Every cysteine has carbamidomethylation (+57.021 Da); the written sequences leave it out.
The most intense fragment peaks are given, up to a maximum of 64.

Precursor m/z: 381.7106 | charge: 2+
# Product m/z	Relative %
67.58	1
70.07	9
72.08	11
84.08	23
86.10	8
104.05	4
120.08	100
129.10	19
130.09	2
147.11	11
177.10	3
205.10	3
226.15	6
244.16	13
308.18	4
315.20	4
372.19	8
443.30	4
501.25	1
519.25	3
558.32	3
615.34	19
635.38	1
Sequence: FGDKAPK
Est. probability: 99%
Modified residues: none
Calculated monoisotopic mass: 761.4072 Da
Explained intensity: 90%
Bond coverage: 6 of 6
Protein match: 3-oxoacyl-[acyl-carrier-protein] synthase 1 (fabB, Q88FC3)
Position in protein: 315-321
Taxon: Pseudomonas putida
Observed mass: 761.407 Da
Specificity: one end was not made by the enzyme
Annotated peaks: 147.11 y1 +K | 244.16 y2 +P | 315.20 y3 +A | 443.30 y4 +K | 558.32 y5 +D | 615.34 y6 +G | 308.18 y6(2+) | 205.10 b2 +FG | 519.25 b5 +DKA | 129.10 y1-H2O | 130.09 y1-NH3 | 226.15 y2-H2O | 501.25 b5-H2O | 177.10 a2 | 372.19 GDKA internal | 70.07 P immonium | 84.08 K-NH3 immonium | 120.08 F immonium

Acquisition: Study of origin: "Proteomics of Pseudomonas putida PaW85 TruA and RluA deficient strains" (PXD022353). Sample from Pseudomonas putida KT2440. Sample details: strain: PaW85 (KT2440 isogenic); material: whole cells; genotype: truA deletion; medium: M9 glucose + casamino acids; time: mid-log phase. The peptides come from proteins digested with trypsin. The data come from LTQ Orbitrap XL.